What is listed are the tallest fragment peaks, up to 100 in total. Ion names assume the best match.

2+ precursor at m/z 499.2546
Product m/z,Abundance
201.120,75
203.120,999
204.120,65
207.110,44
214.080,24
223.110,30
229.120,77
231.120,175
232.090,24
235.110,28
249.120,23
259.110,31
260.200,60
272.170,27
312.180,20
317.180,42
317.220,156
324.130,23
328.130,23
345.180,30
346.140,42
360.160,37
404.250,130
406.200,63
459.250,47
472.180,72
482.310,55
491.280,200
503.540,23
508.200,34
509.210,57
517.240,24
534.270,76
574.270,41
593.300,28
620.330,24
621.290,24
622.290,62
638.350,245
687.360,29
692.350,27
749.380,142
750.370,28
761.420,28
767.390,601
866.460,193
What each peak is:
  203.120 a2
  229.120 internal-VE
  231.120 b2
  260.200 y2
  317.220 y3
  360.160 b3
  404.250 y4
  491.280 y5
  620.330 y6-H2O
  638.350 y6
  749.380 y7-H2O
  750.370 y7-NH3
  767.390 y7
  866.460 y8
Proposed sequence: MVEFSSGLK (confidence 0.99)
Mods: none
Molecular formula: C44H72N10O14S
Error: -0.4 ppm
Bond coverage: 7 of 8
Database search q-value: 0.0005

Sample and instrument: Source organism: Rattus norvegicus. Enzyme used for proteolysis: trypsin. For these measurements the instrument was Q Exactive HF-X.